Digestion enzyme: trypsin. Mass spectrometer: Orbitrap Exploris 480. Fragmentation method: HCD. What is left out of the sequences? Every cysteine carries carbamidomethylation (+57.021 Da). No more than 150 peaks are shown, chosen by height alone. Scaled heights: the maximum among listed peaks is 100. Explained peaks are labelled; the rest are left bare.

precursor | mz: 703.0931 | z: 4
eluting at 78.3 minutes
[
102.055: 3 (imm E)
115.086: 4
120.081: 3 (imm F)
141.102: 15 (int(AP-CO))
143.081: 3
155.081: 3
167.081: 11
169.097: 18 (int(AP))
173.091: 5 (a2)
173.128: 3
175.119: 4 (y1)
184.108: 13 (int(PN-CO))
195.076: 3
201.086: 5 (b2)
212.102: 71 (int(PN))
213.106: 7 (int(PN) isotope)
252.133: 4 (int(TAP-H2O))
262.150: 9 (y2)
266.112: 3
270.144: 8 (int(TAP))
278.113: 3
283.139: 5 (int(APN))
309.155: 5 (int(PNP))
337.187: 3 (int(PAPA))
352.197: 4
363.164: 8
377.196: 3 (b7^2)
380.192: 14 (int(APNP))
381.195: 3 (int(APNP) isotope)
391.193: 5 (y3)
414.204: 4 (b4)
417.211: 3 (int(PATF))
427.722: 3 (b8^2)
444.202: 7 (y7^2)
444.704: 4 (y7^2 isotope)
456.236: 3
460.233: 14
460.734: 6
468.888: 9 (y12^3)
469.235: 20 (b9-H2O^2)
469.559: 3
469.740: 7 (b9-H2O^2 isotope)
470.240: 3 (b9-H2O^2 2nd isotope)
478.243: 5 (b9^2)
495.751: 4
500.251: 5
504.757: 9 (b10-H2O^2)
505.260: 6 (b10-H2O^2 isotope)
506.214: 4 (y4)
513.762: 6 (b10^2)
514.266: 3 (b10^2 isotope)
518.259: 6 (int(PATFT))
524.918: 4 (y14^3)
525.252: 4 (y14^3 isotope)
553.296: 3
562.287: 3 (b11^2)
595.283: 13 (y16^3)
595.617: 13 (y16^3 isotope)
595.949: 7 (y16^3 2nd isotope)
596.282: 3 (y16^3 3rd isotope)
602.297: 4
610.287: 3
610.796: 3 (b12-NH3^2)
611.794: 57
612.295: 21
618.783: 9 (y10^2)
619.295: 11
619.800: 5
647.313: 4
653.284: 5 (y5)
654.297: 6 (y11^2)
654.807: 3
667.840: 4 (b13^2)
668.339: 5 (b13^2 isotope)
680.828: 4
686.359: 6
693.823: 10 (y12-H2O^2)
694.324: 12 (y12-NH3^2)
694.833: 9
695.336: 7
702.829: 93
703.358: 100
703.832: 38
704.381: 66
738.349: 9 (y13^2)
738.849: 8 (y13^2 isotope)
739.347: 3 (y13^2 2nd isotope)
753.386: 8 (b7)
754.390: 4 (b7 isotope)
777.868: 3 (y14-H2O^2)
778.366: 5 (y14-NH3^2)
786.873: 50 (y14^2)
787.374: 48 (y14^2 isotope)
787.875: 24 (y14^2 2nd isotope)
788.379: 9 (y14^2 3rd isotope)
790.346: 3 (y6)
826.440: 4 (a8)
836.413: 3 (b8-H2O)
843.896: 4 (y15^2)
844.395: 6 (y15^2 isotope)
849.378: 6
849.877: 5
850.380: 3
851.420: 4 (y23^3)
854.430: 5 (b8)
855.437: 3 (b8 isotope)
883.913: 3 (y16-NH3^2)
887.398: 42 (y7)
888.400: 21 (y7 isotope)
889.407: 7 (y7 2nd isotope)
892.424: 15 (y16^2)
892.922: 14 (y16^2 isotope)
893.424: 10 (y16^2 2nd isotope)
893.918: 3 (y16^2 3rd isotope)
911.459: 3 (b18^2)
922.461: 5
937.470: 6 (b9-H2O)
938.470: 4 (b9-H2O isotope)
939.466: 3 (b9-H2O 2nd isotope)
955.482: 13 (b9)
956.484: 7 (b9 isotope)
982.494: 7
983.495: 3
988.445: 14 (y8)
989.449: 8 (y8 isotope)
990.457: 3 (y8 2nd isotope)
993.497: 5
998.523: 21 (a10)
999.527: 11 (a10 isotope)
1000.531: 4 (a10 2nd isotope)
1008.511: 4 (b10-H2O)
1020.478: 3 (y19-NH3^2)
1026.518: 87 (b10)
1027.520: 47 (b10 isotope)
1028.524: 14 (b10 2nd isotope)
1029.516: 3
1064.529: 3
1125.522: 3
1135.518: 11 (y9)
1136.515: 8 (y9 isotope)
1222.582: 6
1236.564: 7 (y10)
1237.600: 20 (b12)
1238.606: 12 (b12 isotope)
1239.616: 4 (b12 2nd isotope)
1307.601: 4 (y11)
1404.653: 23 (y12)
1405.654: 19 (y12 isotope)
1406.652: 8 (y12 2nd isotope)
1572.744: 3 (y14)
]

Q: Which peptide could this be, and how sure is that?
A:
  AEGRPLETTAPNPAPATFTPHFDESR (0.99)

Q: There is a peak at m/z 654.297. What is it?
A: The annotation at m/z 654.297 is y11^2, which stands for the last 11 residues (ATFTPHFDESR), charge 2+.